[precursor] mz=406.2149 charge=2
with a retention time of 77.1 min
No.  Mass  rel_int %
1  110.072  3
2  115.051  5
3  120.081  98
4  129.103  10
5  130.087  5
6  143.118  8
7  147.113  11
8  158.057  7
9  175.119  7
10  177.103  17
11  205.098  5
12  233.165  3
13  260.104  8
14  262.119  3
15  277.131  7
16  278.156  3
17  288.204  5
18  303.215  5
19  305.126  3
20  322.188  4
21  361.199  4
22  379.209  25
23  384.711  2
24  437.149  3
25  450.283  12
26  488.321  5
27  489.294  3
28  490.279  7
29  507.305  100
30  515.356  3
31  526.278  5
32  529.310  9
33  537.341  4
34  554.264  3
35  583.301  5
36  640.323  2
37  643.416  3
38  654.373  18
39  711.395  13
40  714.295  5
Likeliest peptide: [+43.0058]-GGFGFRK
Assignment confidence: almost certain, 99%
Monoisotopic mass: 810.4137 Da | Precursor error: +1.9 ppm | Intensity explained: 74% | Bonds covered: 6 of 6 | Protein: Eukaryotic translation initiation factor 4H (EIF4H, Q15056) | Residues whose order the peaks leave open: none
Peaks accounted for: 120.081 [imm. F], 129.103 [y1-H2O+], 130.087 [y1-NH3+], 147.113 [y1+], 158.057 [b2+], 177.103 [int GF-CO], 205.098 [int GF], 262.119 [int GFG], 277.131 [a3+], 303.215 [y2+], 305.126 [b3+], 361.199 [int GFR], 450.283 [y3+], 489.294 [y4-H2O+], 490.279 [y4-NH3+], 507.305 [y4+], 654.373 [y5+], 711.395 [y6+]

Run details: Species: Homo sapiens. Sample details: strain: HEK293T; material: cells; method: Q Exactive, data-dependent MS/MS. Protease used: trypsin. The peptide ions were fragmented by HCD.